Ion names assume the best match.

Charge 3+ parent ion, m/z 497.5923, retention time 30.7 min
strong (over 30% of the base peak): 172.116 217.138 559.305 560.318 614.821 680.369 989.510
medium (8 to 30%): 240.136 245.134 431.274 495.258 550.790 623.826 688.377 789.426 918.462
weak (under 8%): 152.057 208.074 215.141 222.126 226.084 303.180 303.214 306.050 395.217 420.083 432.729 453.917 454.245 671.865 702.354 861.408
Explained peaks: 217.138 is a2, 245.134 is b2, 303.214 is y2, 395.217 is y6^2+, 431.274 is y3, 453.917 is y11^3+, 495.258 is y8^2+, 550.790 is y9-17^2+, 559.305 is y9^2+, 560.318 is y4, 614.821 is y10-18^2+, 623.826 is y10^2+, 680.369 is y11^2+, 688.377 is y5, 702.354 is b6, 789.426 is y6, 918.462 is y7, 989.510 is y8
Peptide call: MLEKAETQEQRK, probability 99%
Mods: none
Matched intensity: 78%
Backbone bonds with an ion: 10 of 11
Precursor neutral mass: 1489.755 Da

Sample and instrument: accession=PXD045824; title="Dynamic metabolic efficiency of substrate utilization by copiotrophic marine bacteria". The study's record names Alteromonas macleodii and Ruegeria pomeroyi DSS-3. Proteins were cut into peptides with trypsin. Measurements were performed with Orbitrap Fusion as the instrument.